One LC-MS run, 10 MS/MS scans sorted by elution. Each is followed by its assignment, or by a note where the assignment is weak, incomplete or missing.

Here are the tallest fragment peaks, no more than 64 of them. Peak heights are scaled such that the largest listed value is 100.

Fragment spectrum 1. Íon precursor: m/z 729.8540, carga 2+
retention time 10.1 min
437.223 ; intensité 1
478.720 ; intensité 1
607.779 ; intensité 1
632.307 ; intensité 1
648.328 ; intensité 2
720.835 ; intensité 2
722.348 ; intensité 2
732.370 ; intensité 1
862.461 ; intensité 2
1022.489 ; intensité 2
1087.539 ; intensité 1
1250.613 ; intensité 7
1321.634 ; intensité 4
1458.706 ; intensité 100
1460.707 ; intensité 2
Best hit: HADIC(+57.02)TLSEKER (90%)
Theoretical neutral mass: 1457.6933 Da; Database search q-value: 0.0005; Termini: one end was not made by the enzyme
Explained peaks: {"648.33": "y5", "862.46": "y7", "1022.49": "y8", "1250.61": "y10", "1321.63": "y11"}

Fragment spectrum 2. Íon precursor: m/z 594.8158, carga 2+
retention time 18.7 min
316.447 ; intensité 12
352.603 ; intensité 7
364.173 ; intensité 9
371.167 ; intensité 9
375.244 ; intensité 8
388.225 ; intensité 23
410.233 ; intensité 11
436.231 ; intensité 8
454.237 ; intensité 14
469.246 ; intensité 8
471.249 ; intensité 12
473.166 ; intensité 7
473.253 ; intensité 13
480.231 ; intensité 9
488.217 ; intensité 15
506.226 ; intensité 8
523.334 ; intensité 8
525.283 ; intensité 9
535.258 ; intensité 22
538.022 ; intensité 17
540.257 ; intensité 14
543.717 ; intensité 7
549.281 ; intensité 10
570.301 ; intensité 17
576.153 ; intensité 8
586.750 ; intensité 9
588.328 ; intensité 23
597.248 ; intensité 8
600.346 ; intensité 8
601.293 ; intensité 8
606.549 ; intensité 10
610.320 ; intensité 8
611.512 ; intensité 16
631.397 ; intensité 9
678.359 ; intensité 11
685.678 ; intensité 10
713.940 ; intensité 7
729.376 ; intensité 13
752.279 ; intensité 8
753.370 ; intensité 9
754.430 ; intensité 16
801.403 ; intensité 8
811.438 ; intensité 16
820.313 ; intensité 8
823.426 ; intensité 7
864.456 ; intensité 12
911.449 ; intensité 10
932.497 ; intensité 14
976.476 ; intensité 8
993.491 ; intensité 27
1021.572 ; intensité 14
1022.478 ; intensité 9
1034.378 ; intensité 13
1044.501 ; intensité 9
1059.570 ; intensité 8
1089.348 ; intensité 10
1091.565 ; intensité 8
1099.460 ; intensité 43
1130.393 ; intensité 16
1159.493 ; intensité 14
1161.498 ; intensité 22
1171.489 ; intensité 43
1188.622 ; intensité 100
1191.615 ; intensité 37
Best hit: no confident match

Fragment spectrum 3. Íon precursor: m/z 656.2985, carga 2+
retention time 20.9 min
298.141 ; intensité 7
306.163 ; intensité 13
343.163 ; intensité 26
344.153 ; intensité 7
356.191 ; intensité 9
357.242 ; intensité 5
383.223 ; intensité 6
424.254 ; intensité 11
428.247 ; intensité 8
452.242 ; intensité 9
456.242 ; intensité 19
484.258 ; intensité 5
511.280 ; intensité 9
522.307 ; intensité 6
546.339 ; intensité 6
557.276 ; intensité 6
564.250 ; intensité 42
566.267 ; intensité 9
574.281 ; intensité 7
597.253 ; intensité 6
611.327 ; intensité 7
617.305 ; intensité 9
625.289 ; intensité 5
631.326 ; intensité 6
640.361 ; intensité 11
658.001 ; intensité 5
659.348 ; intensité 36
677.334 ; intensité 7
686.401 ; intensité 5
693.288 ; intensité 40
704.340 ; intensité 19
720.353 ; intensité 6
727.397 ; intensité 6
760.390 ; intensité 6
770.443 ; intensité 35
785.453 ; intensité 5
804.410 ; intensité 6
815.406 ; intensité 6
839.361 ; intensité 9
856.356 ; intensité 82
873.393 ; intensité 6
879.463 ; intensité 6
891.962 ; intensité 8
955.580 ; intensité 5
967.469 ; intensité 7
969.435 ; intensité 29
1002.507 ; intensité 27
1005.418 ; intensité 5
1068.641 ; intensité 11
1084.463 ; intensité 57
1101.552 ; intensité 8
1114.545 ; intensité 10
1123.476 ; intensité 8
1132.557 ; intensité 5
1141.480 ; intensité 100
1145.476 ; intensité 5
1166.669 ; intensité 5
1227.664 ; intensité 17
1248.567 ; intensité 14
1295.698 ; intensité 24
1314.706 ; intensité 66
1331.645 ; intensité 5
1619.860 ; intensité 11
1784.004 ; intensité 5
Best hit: (+57.02)-LGDLYEEEMR (75%); else none of these (25%)
Explained peaks: {"306.16": "y2", "343.16": "b3", "456.24": "b4", "564.25": "y4", "693.29": "y5", "856.36": "y6", "969.44": "y7", "1084.46": "y8", "1123.48": "y9-H2O", "1141.48": "y9"}

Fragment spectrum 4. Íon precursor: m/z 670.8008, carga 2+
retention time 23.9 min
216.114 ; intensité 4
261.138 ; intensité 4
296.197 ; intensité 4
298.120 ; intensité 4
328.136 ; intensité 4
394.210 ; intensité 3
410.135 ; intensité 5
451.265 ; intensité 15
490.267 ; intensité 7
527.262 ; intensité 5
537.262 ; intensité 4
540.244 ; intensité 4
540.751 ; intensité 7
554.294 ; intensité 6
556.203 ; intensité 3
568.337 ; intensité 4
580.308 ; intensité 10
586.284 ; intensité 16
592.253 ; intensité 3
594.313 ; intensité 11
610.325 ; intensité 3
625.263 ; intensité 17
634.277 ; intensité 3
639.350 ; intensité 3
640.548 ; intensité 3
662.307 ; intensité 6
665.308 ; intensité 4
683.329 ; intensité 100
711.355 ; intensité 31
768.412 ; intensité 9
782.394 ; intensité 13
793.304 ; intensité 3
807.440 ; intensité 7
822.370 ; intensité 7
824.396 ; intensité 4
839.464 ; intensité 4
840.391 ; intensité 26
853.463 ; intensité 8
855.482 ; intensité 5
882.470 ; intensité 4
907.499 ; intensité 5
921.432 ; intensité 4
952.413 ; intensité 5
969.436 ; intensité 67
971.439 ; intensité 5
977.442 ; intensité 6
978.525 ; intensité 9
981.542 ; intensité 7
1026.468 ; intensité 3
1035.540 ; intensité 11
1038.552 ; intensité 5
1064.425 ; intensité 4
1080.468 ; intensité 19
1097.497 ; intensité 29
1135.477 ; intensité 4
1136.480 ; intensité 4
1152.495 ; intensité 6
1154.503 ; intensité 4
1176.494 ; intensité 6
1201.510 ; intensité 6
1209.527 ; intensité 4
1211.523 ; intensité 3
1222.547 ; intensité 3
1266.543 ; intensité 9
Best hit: (+57.02)-WQEEMELYR (75%); else none of these (25%)
Explained peaks: {"216.11": "a1", "451.27": "y3", "540.24": "y8-H2O²⁺", "580.31": "y4", "711.36": "y5", "822.37": "y6-H2O", "840.39": "y6", "952.41": "y7-NH3", "969.44": "y7", "1080.47": "y8-NH3", "1097.50": "y8"}

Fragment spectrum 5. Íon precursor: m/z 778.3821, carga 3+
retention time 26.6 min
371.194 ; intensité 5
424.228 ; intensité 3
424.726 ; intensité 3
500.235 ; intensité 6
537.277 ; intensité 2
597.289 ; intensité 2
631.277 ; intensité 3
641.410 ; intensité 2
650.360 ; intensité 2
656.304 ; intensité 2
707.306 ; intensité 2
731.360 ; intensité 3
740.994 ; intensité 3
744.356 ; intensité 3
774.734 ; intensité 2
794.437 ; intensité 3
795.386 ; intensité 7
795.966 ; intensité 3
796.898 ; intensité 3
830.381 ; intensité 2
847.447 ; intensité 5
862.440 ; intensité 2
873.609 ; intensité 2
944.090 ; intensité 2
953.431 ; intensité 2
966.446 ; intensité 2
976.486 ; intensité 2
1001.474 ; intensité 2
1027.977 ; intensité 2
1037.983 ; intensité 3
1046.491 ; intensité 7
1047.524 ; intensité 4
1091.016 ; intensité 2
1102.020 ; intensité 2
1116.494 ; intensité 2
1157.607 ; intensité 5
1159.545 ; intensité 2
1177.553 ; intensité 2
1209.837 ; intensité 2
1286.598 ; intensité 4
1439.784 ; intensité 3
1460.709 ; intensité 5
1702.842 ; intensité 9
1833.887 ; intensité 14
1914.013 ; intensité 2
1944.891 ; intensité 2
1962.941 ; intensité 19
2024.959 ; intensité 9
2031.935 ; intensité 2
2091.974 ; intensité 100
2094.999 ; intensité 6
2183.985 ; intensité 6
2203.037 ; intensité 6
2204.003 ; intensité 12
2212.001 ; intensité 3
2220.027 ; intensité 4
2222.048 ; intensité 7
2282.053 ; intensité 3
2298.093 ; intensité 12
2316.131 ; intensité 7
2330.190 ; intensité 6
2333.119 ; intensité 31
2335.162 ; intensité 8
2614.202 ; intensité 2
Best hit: LQEEMLQREEAENT(-18.01)LQSFR (85%); else none of these (15%)
Theoretical neutral mass: 2332.1118 Da; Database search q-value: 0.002
Explained peaks: {"371.19": "b3", "424.23": "y7²⁺", "500.24": "b4", "537.28": "y4", "631.28": "b5", "650.36": "y5", "731.36": "y12²⁺", "744.36": "b6", "795.39": "y13²⁺", "847.45": "y7", "976.49": "y8", "1037.98": "y17-NH3²⁺", "1046.49": "y17²⁺", "1047.52": "y9", "1102.02": "y18-NH3²⁺", "1159.55": "y10-NH3", "1286.60": "b10", "1702.84": "y14", "1833.89": "y15", "1944.89": "y16-H2O", "1962.94": "y16", "2091.97": "y17", "2203.04": "y18-NH3", "2220.03": "y18", "2333.12": "precursor"}

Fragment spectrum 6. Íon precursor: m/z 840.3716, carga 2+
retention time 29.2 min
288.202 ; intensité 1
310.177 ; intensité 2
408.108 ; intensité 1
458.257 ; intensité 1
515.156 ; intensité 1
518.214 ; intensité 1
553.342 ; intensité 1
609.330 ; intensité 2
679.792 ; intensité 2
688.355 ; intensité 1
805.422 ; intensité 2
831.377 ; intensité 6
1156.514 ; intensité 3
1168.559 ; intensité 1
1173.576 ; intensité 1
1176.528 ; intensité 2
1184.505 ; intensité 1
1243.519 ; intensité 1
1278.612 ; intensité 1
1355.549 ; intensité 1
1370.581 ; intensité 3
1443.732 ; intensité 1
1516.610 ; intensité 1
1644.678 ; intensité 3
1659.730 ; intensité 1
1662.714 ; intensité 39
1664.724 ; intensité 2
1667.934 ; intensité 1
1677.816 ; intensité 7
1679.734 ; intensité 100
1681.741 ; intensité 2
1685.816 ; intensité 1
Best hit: QNC(+57.02)ELFEQLGEYK, carrying a sodium ion in place of a proton (+21.982 Da) at an undetermined site (30%); else none of these (70%)
Explained peaks: {"310.18": "y2", "609.33": "y5", "831.38": "precursor-H2O²⁺", "1156.51": "a9", "1184.51": "b9", "1370.58": "b11", "1516.61": "b12-NH3", "1679.73": "precursor"}

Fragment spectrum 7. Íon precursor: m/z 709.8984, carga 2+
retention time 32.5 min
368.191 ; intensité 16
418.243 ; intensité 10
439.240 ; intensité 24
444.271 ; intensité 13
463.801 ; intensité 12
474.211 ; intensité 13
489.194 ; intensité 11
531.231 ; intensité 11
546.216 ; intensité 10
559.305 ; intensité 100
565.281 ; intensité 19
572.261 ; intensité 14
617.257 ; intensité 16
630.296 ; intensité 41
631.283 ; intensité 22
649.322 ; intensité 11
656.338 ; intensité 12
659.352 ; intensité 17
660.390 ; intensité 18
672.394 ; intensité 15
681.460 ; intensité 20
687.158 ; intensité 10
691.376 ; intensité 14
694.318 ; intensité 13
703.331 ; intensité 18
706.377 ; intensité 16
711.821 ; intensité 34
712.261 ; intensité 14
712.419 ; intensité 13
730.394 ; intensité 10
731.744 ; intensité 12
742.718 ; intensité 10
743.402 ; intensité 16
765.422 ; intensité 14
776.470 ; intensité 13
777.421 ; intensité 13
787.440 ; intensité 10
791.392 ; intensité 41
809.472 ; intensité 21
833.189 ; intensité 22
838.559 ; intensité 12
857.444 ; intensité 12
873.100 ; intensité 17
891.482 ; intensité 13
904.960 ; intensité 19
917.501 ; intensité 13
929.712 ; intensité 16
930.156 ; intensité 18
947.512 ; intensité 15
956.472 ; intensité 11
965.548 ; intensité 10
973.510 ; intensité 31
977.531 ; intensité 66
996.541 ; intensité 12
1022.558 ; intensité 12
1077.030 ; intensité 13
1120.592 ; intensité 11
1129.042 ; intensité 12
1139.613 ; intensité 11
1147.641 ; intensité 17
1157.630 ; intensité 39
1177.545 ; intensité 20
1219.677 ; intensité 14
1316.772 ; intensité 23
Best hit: VTAGISFAIPSDKI (75%); else none of these (25%)
Explained peaks: {"559.31": "y5", "672.39": "y6", "977.53": "y9", "1147.64": "y11"}

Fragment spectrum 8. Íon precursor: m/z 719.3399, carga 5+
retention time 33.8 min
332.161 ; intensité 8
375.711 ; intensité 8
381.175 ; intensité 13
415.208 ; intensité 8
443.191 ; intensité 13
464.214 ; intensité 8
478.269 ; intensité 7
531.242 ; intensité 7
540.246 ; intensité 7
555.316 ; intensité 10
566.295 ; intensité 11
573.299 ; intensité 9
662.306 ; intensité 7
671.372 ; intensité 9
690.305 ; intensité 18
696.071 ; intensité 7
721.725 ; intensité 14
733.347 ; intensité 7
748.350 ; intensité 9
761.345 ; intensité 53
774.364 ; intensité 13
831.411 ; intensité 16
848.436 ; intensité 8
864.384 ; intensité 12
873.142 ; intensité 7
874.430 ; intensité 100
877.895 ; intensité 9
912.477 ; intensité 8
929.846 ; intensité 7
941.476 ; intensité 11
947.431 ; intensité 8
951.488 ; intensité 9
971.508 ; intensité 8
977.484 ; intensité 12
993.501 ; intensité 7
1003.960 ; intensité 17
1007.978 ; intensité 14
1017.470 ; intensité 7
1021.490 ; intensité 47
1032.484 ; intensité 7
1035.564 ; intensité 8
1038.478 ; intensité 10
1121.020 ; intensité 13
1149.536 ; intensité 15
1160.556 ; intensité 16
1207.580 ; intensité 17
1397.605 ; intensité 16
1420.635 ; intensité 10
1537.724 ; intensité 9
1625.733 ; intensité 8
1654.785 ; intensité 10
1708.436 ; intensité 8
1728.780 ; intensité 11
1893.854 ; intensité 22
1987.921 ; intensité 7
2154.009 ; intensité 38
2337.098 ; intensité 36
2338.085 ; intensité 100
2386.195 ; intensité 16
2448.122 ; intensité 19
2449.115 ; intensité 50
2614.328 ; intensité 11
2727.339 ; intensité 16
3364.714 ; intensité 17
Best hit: FRC(+57.02)PEALFQPC(+57.02)FLGM(+15.99)ESC(+57.02)GIHKTTFN(+0.98)SIVK picked at isotope +1 (35%); else FRC(+57.02)PEALFQPC(+57.02)FLGM(+15.99)ESC(+57.02)GIHKTTFNSIVK picked at isotope +2 (15%); else none of these (50%)
Deamidation and a 13C precursor both add about 1 Da.
Explained peaks (first sequence): {"381.18": "b6²⁺", "464.21": "b3", "478.27": "int. KTTF", "662.31": "a5", "690.31": "b5", "733.35": "a6", "761.35": "b6", "874.43": "b7", "993.50": "a8", "1021.49": "b8", "1149.54": "b9"}

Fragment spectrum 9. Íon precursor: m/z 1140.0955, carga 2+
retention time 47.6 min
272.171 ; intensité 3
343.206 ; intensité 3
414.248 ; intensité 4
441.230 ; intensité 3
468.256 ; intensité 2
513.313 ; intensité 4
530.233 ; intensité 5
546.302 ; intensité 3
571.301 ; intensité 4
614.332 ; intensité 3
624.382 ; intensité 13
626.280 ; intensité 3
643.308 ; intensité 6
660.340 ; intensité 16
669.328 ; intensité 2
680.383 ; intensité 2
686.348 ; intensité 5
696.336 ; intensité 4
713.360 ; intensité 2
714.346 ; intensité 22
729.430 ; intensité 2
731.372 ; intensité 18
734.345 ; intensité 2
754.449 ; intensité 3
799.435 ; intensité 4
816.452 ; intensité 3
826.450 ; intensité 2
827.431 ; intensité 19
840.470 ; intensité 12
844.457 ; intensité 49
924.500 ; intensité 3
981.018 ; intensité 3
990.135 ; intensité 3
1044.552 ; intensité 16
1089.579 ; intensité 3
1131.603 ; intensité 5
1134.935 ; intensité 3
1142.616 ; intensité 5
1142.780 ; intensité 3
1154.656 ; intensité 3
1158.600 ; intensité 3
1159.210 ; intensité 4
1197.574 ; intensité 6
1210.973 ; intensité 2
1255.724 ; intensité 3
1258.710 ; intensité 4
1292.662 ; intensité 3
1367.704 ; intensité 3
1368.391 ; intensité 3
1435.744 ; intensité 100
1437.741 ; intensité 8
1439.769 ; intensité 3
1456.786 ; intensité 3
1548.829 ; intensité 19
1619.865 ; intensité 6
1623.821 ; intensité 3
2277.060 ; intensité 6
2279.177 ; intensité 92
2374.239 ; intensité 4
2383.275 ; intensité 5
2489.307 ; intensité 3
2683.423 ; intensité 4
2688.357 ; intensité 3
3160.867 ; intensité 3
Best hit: NGFLN(+0.98)LALPFFGFSEPLAAPR (50%); else N(+0.98)GFLNLALPFFGFSEPLAAPR (45%)
The fragments leave the site open.
Explained peaks (first sequence): {"272.17": "y2", "343.21": "y3", "414.25": "y4", "530.23": "b5-NH3", "624.38": "y6", "643.31": "b6-NH3", "660.34": "b6", "713.36": "b7-H2O", "714.35": "b7-NH3", "731.37": "b7", "826.45": "b8-H2O", "827.43": "b8-NH3", "840.47": "y8", "844.46": "b8", "924.50": "y17²⁺", "981.02": "y18²⁺", "1044.55": "y10", "1131.60": "precursor-NH3²⁺", "1292.66": "b12", "1435.74": "y13", "1548.83": "y14", "1619.87": "y15"}

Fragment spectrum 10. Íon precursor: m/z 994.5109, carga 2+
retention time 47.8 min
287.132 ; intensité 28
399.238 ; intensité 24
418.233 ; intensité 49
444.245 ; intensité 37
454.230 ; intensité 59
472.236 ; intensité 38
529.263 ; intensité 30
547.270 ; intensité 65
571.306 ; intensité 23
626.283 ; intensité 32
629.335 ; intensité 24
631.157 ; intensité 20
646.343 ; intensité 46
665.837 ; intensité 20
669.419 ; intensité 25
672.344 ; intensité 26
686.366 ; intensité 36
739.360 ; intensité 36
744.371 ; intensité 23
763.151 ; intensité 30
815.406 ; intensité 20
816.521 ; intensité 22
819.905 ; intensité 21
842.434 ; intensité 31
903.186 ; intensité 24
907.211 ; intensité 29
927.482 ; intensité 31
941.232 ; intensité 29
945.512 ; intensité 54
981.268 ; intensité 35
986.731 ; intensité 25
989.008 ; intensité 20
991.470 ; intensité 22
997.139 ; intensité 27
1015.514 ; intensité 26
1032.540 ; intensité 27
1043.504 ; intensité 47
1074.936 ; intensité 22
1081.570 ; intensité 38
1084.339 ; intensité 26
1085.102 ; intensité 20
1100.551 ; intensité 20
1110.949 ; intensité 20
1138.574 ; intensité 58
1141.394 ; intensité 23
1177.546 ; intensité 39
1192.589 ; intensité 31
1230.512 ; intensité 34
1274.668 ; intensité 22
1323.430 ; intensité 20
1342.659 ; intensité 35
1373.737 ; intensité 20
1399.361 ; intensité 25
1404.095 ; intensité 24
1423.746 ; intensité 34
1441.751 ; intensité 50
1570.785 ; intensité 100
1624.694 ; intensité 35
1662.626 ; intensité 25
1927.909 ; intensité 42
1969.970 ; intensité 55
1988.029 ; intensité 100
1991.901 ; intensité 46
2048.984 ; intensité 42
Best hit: AGTELVNFLSYFVELGTQ (90%)
Theoretical neutral mass: 1986.9939 Da; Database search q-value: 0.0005; Termini: one end was not made by the enzyme
Explained peaks: {"287.13": "y3-H2O", "418.23": "y4", "444.25": "a5", "454.23": "b5-H2O", "472.24": "b5", "529.26": "y5-H2O", "547.27": "y5", "571.31": "b6", "646.34": "y6", "815.41": "b8-NH3", "927.48": "b9-H2O", "945.51": "b9", "1015.51": "b10-NH3", "1032.54": "b10", "1043.50": "y9", "1138.57": "y10-H2O", "1342.66": "b12", "1423.75": "b13-H2O", "1441.75": "b13", "1570.79": "b14"}

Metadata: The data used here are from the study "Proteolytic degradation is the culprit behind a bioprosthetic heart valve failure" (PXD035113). The analysed material came from Homo sapiens. Protease for the digest: trypsin. Recorded on maXis.